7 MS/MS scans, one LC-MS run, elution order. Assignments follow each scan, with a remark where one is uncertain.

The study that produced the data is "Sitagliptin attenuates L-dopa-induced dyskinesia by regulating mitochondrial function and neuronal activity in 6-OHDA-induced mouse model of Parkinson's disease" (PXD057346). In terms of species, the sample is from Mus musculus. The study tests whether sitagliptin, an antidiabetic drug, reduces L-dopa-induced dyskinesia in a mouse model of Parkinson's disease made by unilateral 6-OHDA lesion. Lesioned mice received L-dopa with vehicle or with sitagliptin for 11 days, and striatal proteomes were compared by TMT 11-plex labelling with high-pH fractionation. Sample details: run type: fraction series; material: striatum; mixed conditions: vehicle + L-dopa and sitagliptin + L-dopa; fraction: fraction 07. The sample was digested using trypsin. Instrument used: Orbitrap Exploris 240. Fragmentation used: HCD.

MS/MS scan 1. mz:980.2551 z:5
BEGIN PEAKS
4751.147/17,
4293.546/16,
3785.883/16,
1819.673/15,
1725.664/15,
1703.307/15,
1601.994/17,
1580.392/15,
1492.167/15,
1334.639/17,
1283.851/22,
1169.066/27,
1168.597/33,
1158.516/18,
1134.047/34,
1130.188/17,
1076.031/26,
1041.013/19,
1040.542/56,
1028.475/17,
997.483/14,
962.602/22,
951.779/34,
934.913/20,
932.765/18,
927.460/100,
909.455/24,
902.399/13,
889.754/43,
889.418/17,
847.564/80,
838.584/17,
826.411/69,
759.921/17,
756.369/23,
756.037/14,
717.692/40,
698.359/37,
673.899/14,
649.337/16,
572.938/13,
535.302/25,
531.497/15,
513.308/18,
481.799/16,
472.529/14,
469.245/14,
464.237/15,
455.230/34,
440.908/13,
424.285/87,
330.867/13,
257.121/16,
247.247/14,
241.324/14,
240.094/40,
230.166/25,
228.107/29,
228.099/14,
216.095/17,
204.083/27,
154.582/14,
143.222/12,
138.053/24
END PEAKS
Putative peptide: (tmt)-FTGYQTIQQQSSSETEGEGGNTADASSEEEGDRVEDGK(tmt)GK(tmt) isolated at M+1
How sure: moderate, 80%
Alternative assignments: (tmt)-FTGYQTIQQQSSSETEGEGGN(deam)TADASSEEEGDRVEDGK(tmt)GK(tmt), very weak, 10%
From protein: Hepatoma-derived growth factor-related protein 3 (Hdgfl3, Q9JMG7)
Assignments for the first candidate:
BEGIN PEAKS
4751.147/17 <?>,
4293.546/16 <?>,
3785.883/16 <?>,
1819.673/15 <?>,
1725.664/15 <?>,
1703.307/15 <?>,
1601.994/17 <?>,
1580.392/15 <?>,
1492.167/15 <?>,
1334.639/17 <?>,
1283.851/22 <?>,
1169.066/27 <y18^2>,
1168.597/33 <b8>,
1158.516/18 <?>,
1134.047/34 <?>,
1130.188/17 <?>,
1076.031/26 <y16^2>,
1041.013/19 <?>,
1040.542/56 <b7>,
1028.475/17 <?>,
997.483/14 <?>,
962.602/22 <y5>,
951.779/34 <?>,
934.913/20 <?>,
932.765/18 <?>,
927.460/100 <b6>,
909.455/24 <b6-18>,
902.399/13 <?>,
889.754/43 <y22^3 isotope>,
889.418/17 <y22^3>,
847.564/80 <y4>,
838.584/17 <?>,
826.411/69 <b5>,
759.921/17 <y10^2>,
756.369/23 <y17^3 isotope>,
756.037/14 <y17^3>,
717.692/40 <y16^3>,
698.359/37 <b4>,
673.899/14 <y8^2>,
649.337/16 <?>,
572.938/13 <?>,
535.302/25 <b3>,
531.497/15 <?>,
513.308/18 <?>,
481.799/16 <y5^2>,
472.529/14 <?>,
469.245/14 <?>,
464.237/15 <?>,
455.230/34 <?>,
440.908/13 <?>,
424.285/87 <y4^2>,
330.867/13 <?>,
257.121/16 <?>,
247.247/14 <?>,
241.324/14 <?>,
240.094/40 <?>,
230.166/25 <whole tag>,
228.107/29 <?>,
228.099/14 <?>,
216.095/17 <?>,
204.083/27 <?>,
154.582/14 <?>,
143.222/12 <?>,
138.053/24 <?>
END PEAKS

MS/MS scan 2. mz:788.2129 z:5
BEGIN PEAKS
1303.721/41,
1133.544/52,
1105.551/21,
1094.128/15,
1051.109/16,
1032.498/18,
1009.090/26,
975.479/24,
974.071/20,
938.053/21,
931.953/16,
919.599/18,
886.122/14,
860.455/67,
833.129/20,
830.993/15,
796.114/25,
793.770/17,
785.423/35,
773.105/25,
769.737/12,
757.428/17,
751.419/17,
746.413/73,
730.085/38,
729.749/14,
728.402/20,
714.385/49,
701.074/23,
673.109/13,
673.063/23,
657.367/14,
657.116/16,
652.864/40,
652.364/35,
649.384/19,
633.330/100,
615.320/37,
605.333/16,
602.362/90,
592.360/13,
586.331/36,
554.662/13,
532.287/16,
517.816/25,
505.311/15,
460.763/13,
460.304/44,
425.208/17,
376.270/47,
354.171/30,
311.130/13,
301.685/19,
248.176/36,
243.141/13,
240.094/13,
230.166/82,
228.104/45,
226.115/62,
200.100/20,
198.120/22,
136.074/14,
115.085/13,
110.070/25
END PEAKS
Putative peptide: (tmt)-NTSTINN(deam)GTPQQAQSM(ox)AATIK(tmt)PGDDWK(tmt)K(tmt) isolated at M+1
How sure: moderate, 70%
Alternative assignments: (tmt)-NTSTINN(deam)GTPQQAQ(deam)SM(ox)AATIK(tmt)PGDDWK(tmt)K(tmt), very weak, 5%; (tmt)-NTSTINN(deam)GTPQQ(deam)AQSM(ox)AATIK(tmt)PGDDWK(tmt)K(tmt), very weak, 5%; (tmt)-NTSTINN(deam)GTPQ(deam)QAQSM(ox)AATIK(tmt)PGDDWK(tmt)K(tmt), very weak, 5%
From protein: Probable ATP-dependent RNA helicase DDX6 (Ddx6, P54823)
Assignments for the first candidate:
BEGIN PEAKS
1303.721/41 <y7>,
1133.544/52 <b9>,
1105.551/21 <a9>,
1094.128/15 <?>,
1051.109/16 <?>,
1032.498/18 <b8>,
1009.090/26 <y12^2>,
975.479/24 <b7>,
974.071/20 <?>,
938.053/21 <y10^2>,
931.953/16 <?>,
919.599/18 <y3>,
886.122/14 <?>,
860.455/67 <b6>,
833.129/20 <?>,
830.993/15 <y8^2>,
796.114/25 <?>,
793.770/17 <y15^3>,
785.423/35 <?>,
773.105/25 <?>,
769.737/12 <?>,
757.428/17 <?>,
751.419/17 <?>,
746.413/73 <b5>,
730.085/38 <?>,
729.749/14 <?>,
728.402/20 <b5-18>,
714.385/49 <?>,
701.074/23 <?>,
673.109/13 <?>,
673.063/23 <y12^3>,
657.367/14 <?>,
657.116/16 <?>,
652.864/40 <y7^2 isotope>,
652.364/35 <y7^2>,
649.384/19 <y11^3>,
633.330/100 <b4>,
615.320/37 <b4-18>,
605.333/16 <a4>,
602.362/90 <?>,
592.360/13 <?>,
586.331/36 <?>,
554.662/13 <?>,
532.287/16 <b3>,
517.816/25 <y4^2>,
505.311/15 <?>,
460.763/13 <?>,
460.304/44 <y3^2>,
425.208/17 <internal-PQQA>,
376.270/47 <y1>,
354.171/30 <internal-PQQ>,
311.130/13 <?>,
301.685/19 <?>,
248.176/36 <?>,
243.141/13 <?>,
240.094/13 <?>,
230.166/82 <whole tag>,
228.104/45 <?>,
226.115/62 <internal-PQ>,
200.100/20 <internal-QA>,
198.120/22 <internal-PQ-28>,
136.074/14 <?>,
115.085/13 <?>,
110.070/25 <?>
END PEAKS

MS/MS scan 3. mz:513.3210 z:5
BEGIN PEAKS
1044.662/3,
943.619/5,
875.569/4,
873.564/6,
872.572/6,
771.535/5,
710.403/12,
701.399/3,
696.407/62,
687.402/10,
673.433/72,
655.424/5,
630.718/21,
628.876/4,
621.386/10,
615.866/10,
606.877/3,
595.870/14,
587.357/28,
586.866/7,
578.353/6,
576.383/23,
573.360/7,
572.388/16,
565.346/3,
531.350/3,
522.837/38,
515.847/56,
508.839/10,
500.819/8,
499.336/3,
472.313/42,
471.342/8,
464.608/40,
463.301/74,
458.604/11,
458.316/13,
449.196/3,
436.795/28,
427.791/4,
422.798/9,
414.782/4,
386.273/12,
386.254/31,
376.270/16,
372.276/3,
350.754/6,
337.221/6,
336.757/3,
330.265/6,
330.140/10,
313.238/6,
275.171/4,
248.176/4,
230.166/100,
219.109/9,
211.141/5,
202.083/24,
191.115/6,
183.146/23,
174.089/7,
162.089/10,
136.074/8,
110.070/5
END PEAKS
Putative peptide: (tmt)-K(tmt)LATATET(-h2o)YIK(tmt)PISK(tmt)
How sure: moderate, 75%
Alternative assignments: (tmt)-K(tmt)LATATE(-h2o)TYIK(tmt)PISK(tmt), very weak, 10%
From protein: Unconventional myosin-Va (Myo5a, Q99104)
Assignments for the first candidate:
BEGIN PEAKS
1044.662/3 <b6>,
943.619/5 <b5>,
875.569/4 <?>,
873.564/6 <?>,
872.572/6 <?>,
771.535/5 <b3>,
710.403/12 <b9^2>,
701.399/3 <b9-18^2>,
696.407/62 <?>,
687.402/10 <?>,
673.433/72 <y4>,
655.424/5 <y4-18>,
630.718/21 <b11^3>,
628.876/4 <b8^2>,
621.386/10 <?>,
615.866/10 <?>,
606.877/3 <?>,
595.870/14 <?>,
587.357/28 <b7^2>,
586.866/7 <?>,
578.353/6 <b7-18^2>,
576.383/23 <y3>,
573.360/7 <?>,
572.388/16 <y6^2>,
565.346/3 <?>,
531.350/3 <?>,
522.837/38 <b6^2>,
515.847/56 <y5^2>,
508.839/10 <?>,
500.819/8 <?>,
499.336/3 <?>,
472.313/42 <b5^2>,
471.342/8 <internal-IK(tmt)>,
464.608/40 <?>,
463.301/74 <y2>,
458.604/11 <?>,
458.316/13 <?>,
449.196/3 <?>,
436.795/28 <b4^2>,
427.791/4 <b4-18^2>,
422.798/9 <?>,
414.782/4 <?>,
386.273/12 <b3^2>,
386.254/31 <?>,
376.270/16 <y1>,
372.276/3 <?>,
350.754/6 <b2^2>,
337.221/6 <y4^2>,
336.757/3 <?>,
330.265/6 <?>,
330.140/10 <?>,
313.238/6 <?>,
275.171/4 <?>,
248.176/4 <?>,
230.166/100 <whole tag>,
219.109/9 <?>,
211.141/5 <internal-PI>,
202.083/24 <?>,
191.115/6 <?>,
183.146/23 <internal-PI-28>,
174.089/7 <?>,
162.089/10 <?>,
136.074/8 <imm(Y)>,
110.070/5 <?>
END PEAKS

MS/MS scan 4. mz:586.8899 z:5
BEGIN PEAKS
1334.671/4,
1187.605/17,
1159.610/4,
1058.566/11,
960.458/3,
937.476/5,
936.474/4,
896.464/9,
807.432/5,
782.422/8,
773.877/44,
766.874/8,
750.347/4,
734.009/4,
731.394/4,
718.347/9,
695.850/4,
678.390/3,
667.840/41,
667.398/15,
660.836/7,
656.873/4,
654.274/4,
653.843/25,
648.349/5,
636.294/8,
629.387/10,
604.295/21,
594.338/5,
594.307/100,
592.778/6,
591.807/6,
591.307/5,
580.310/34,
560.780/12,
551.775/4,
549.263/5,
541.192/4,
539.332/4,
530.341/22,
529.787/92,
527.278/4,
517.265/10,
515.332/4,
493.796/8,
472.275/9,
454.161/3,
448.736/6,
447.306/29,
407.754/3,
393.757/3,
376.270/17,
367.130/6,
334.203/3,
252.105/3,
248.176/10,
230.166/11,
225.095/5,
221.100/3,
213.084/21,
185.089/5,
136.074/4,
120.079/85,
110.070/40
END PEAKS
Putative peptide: (tmt)-LRFPAEDEFPDLSSHN(deam)NHM(ox)AK(tmt)
How sure: weak, 55%
Alternative assignments: (tmt)-LRFPAEDEFPDLSSHNN(deam)HM(ox)AK(tmt), weak, 40%
From protein: Creatine kinase B-type (Ckb, Q04447)
Assignments for the first candidate:
BEGIN PEAKS
1334.671/4 <b9>,
1187.605/17 <b8>,
1159.610/4 <a8>,
1058.566/11 <b7>,
960.458/3 <y6>,
937.476/5 <?>,
936.474/4 <?>,
896.464/9 <y6-64>,
807.432/5 <?>,
782.422/8 <?>,
773.877/44 <b11^2>,
766.874/8 <?>,
750.347/4 <y11^2>,
734.009/4 <b17^3>,
731.394/4 <y4>,
718.347/9 <y11-64^2>,
695.850/4 <?>,
678.390/3 <?>,
667.840/41 <b9^2>,
667.398/15 <y4-64>,
660.836/7 <?>,
656.873/4 <?>,
654.274/4 <?>,
653.843/25 <?>,
648.349/5 <?>,
636.294/8 <y9^2>,
629.387/10 <b3-17>,
604.295/21 <y9-64^2>,
594.338/5 <y3>,
594.307/100 <b8^2>,
592.778/6 <y8^2>,
591.807/6 <?>,
591.307/5 <?>,
580.310/34 <?>,
560.780/12 <y8-64^2>,
551.775/4 <?>,
549.263/5 <y7^2>,
541.192/4 <?>,
539.332/4 <?>,
530.341/22 <y3-64>,
529.787/92 <b7^2>,
527.278/4 <?>,
517.265/10 <y7-64^2>,
515.332/4 <?>,
493.796/8 <?>,
472.275/9 <b6^2>,
454.161/3 <internal-SHN(deam)N>,
448.736/6 <?>,
447.306/29 <y2>,
407.754/3 <b5^2>,
393.757/3 <?>,
376.270/17 <y1>,
367.130/6 <internal-HN(deam)N>,
334.203/3 <?>,
252.105/3 <internal-NH>,
248.176/10 <?>,
230.166/11 <whole tag>,
225.095/5 <internal-SH>,
221.100/3 <?>,
213.084/21 <internal-PD>,
185.089/5 <internal-PD-28>,
136.074/4 <?>,
120.079/85 <imm(F)>,
110.070/40 <imm(H)>
END PEAKS

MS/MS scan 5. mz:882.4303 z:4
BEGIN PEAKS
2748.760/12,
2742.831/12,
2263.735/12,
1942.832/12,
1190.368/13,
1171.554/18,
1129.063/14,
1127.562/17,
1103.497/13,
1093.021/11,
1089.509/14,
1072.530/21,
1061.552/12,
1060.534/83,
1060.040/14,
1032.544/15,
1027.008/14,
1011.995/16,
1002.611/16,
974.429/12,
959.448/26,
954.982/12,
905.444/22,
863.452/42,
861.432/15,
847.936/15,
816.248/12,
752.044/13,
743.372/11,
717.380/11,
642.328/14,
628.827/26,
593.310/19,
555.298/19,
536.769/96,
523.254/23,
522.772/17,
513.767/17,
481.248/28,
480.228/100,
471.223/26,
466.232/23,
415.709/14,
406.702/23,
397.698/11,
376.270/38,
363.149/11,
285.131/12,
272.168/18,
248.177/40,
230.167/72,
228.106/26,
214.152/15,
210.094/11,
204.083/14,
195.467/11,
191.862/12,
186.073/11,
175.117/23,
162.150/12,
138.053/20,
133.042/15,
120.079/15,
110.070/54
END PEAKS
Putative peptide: (tmt)-STHSSTELLASMGSVDETK(tmt)EN(deam)GSVEDK(tmt)
How sure: strong, 90%
From protein: BTB/POZ domain-containing protein 8 (Btbd8, D3YUB6)
Assignments:
BEGIN PEAKS
2748.760/12 <?>,
2742.831/12 <?>,
2263.735/12 <?>,
1942.832/12 <?>,
1190.368/13 <?>,
1171.554/18 <y18^2>,
1129.063/14 <?>,
1127.562/17 <?>,
1103.497/13 <?>,
1093.021/11 <?>,
1089.509/14 <y8-18>,
1072.530/21 <b8>,
1061.552/12 <?>,
1060.534/83 <?>,
1060.040/14 <?>,
1032.544/15 <?>,
1027.008/14 <y15^2>,
1011.995/16 <?>,
1002.611/16 <?>,
974.429/12 <?>,
959.448/26 <b7>,
954.982/12 <y13^2>,
905.444/22 <y12^2>,
863.452/42 <y6>,
861.432/15 <?>,
847.936/15 <y11^2>,
816.248/12 <?>,
752.044/13 <?>,
743.372/11 <?>,
717.380/11 <?>,
642.328/14 <b4>,
628.827/26 <b10^2>,
593.310/19 <b9^2>,
555.298/19 <b3>,
536.769/96 <b8^2>,
523.254/23 <?>,
522.772/17 <?>,
513.767/17 <?>,
481.248/28 <?>,
480.228/100 <b7^2>,
471.223/26 <b7-18^2>,
466.232/23 <?>,
415.709/14 <b6^2>,
406.702/23 <b6-18^2>,
397.698/11 <?>,
376.270/38 <y1>,
363.149/11 <?>,
285.131/12 <?>,
272.168/18 <?>,
248.177/40 <?>,
230.167/72 <whole tag>,
228.106/26 <?>,
214.152/15 <?>,
210.094/11 <?>,
204.083/14 <?>,
195.467/11 <?>,
191.862/12 <?>,
186.073/11 <?>,
175.117/23 <?>,
162.150/12 <?>,
138.053/20 <?>,
133.042/15 <?>,
120.079/15 <?>,
110.070/54 <imm(H)>
END PEAKS

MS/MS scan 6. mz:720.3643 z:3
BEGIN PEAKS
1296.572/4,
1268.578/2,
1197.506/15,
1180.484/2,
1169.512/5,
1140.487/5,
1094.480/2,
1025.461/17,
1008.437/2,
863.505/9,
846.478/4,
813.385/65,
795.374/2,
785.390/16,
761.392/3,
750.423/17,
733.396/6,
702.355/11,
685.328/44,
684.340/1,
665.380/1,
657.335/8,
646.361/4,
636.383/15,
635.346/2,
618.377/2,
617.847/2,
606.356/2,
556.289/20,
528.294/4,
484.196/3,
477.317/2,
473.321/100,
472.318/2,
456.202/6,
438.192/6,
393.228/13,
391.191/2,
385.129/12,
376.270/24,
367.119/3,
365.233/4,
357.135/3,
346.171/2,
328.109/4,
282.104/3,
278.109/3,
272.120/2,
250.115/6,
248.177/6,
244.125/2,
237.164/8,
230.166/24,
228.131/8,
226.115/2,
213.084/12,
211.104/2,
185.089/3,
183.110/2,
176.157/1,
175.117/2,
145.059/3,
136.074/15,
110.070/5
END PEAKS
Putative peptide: (tmt)-YYEQPDN(deam)GVLNYPK(tmt)
How sure: very strong, 98%
From protein: Sodium/potassium-transporting ATPase subunit beta-2 (Atp1b2, P14231)
Assignments:
BEGIN PEAKS
1296.572/4 <b9>,
1268.578/2 <a9>,
1197.506/15 <b8>,
1180.484/2 <b8-17>,
1169.512/5 <a8>,
1140.487/5 <b7>,
1094.480/2 <?>,
1025.461/17 <b6>,
1008.437/2 <b6-17>,
863.505/9 <y5>,
846.478/4 <y5-17>,
813.385/65 <b4>,
795.374/2 <b4-18>,
785.390/16 <a4>,
761.392/3 <?>,
750.423/17 <y4>,
733.396/6 <y4-17>,
702.355/11 <?>,
685.328/44 <b3>,
684.340/1 <?>,
665.380/1 <?>,
657.335/8 <a3>,
646.361/4 <?>,
636.383/15 <y3>,
635.346/2 <?>,
618.377/2 <?>,
617.847/2 <?>,
606.356/2 <?>,
556.289/20 <b2>,
528.294/4 <a2>,
484.196/3 <internal-PDN(deam)GV>,
477.317/2 <?>,
473.321/100 <y2>,
472.318/2 <?>,
456.202/6 <?>,
438.192/6 <?>,
393.228/13 <b1>,
391.191/2 <internal-LNY>,
385.129/12 <internal-PDN(deam)G>,
376.270/24 <y1>,
367.119/3 <?>,
365.233/4 <a1>,
357.135/3 <?>,
346.171/2 <?>,
328.109/4 <internal-PDN(deam)>,
282.104/3 <?>,
278.109/3 <internal-NY>,
272.120/2 <internal-N(deam)GV>,
250.115/6 <internal-NY-28>,
248.177/6 <?>,
244.125/2 <?>,
237.164/8 <y2^2>,
230.166/24 <whole tag>,
228.131/8 <internal-LN>,
226.115/2 <internal-QP>,
213.084/12 <internal-PD>,
211.104/2 <?>,
185.089/3 <internal-PD-28>,
183.110/2 <?>,
176.157/1 <?>,
175.117/2 <?>,
145.059/3 <?>,
136.074/15 <imm(Y)>,
110.070/5 <?>
END PEAKS

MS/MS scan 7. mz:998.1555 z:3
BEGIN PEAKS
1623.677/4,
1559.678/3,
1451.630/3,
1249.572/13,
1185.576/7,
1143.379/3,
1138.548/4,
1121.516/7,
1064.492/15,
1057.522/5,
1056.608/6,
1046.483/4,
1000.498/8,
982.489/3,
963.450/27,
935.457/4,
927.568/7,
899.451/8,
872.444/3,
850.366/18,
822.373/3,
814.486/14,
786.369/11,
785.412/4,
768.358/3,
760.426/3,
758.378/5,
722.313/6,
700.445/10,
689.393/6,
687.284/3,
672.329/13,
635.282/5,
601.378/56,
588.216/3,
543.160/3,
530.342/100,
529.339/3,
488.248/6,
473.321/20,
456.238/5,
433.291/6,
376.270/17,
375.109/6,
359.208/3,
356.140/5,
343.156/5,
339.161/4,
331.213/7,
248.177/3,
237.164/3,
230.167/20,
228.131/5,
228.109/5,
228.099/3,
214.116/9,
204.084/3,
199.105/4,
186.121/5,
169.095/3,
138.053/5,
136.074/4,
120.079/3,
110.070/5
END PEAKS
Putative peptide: (tmt)-EEM(ox)SQLTGQN(deam)SGDVNVEINVAPGK(tmt) isolated at M+1
How sure: moderate, 65%
Alternative assignments: (tmt)-EEM(ox)SQLTGQN(deam)SGDVN(deam)VEINVAPGK(tmt), very weak, 20%
From protein: Keratin, type I cytoskeletal 9 (KRT9, P35527)
Assignments for the first candidate:
BEGIN PEAKS
1623.677/4 <b13>,
1559.678/3 <b13-64>,
1451.630/3 <b11>,
1249.572/13 <b9>,
1185.576/7 <b9-64>,
1143.379/3 <?>,
1138.548/4 <?>,
1121.516/7 <b8>,
1064.492/15 <b7>,
1057.522/5 <b8-64>,
1056.608/6 <y8>,
1046.483/4 <b7-18>,
1000.498/8 <b7-64>,
982.489/3 <?>,
963.450/27 <b6>,
935.457/4 <a6>,
927.568/7 <y7>,
899.451/8 <b6-64>,
872.444/3 <?>,
850.366/18 <b5>,
822.373/3 <a5>,
814.486/14 <y6>,
786.369/11 <b5-64>,
785.412/4 <?>,
768.358/3 <?>,
760.426/3 <?>,
758.378/5 <?>,
722.313/6 <b4>,
700.445/10 <y5>,
689.393/6 <?>,
687.284/3 <?>,
672.329/13 <?>,
635.282/5 <b3>,
601.378/56 <y4>,
588.216/3 <?>,
543.160/3 <?>,
530.342/100 <y3>,
529.339/3 <?>,
488.248/6 <b2>,
473.321/20 <?>,
456.238/5 <internal-NVEI>,
433.291/6 <y2>,
376.270/17 <y1>,
375.109/6 <internal-N(deam)SGD>,
359.208/3 <b1>,
356.140/5 <?>,
343.156/5 <internal-NVE>,
339.161/4 <?>,
331.213/7 <a1>,
248.177/3 <?>,
237.164/3 <?>,
230.167/20 <whole tag>,
228.131/5 <internal-IN>,
228.109/5 <?>,
228.099/3 <?>,
214.116/9 <internal-VN>,
204.084/3 <?>,
199.105/4 <?>,
186.121/5 <internal-VN-28>,
169.095/3 <internal-AP>,
138.053/5 <?>,
136.074/4 <?>,
120.079/3 <?>,
110.070/5 <?>
END PEAKS